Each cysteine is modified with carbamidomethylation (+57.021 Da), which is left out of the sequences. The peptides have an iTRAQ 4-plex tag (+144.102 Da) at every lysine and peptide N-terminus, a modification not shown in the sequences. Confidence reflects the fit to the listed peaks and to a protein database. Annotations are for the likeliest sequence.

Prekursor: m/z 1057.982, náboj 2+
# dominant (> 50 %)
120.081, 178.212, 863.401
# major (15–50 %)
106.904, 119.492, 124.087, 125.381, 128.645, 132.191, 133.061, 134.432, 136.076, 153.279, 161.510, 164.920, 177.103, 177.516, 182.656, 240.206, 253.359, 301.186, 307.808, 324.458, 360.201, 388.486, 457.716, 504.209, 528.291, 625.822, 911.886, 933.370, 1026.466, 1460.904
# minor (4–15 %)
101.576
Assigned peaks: 120.08 immonium F | 133.06 y1+ | 136.08 immonium Y | 360.20 b2+ | 504.21 internal-PAGYD | 528.29 b4+ | 863.40 b7+ | 1026.47 b8+
Rank 1: SQPAGYDYVGFTNSFFGN [strong, 90%]
Calculated mass: 2113.9503 Da
Matched intensity: 39%
Protein: Spectrin alpha chain, erythrocytic 1 (Spta1, P08032)
Residues: 2398-2415
Observed mass: 2113.949 Da

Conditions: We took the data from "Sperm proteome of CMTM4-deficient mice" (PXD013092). The origin of the sample is Mus musculus. Recorded for this sample: material: sperm; itraq mix: Cmtm4 knockout and wild type. The peptides result from digestion with trypsin. The data come from Q Exactive.